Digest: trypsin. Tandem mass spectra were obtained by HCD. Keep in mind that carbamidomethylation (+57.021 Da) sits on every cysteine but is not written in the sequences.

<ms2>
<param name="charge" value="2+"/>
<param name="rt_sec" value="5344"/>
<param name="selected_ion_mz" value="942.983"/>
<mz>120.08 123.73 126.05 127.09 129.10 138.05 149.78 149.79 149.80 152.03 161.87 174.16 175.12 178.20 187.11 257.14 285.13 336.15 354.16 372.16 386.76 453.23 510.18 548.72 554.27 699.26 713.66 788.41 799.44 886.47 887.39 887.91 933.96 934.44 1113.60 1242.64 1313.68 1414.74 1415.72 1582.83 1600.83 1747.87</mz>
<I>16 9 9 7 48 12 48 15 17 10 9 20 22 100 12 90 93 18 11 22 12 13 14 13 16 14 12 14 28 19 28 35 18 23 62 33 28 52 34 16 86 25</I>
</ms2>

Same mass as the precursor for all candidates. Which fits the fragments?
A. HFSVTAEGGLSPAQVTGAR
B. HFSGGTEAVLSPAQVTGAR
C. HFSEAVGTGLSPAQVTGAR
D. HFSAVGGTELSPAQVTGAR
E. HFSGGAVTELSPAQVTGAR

Candidate A: HFSVTAEGGLSPAQVTGAR. b and y ion matches: 10 for A, 7 for B, 7 for C, 7 for D and 7 for E.

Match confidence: 0.99
Annotated peaks:
F immonium	120.08
y1	175.12
internal-SV	187.11
a2	257.14
b2	285.13
b3-18	354.16
b3	372.16
b5-18	554.27
y8	799.44
y9	886.47
y12	1113.60
y13	1242.64
y14	1313.68
y15	1414.74
y17-18	1582.83
y17	1600.83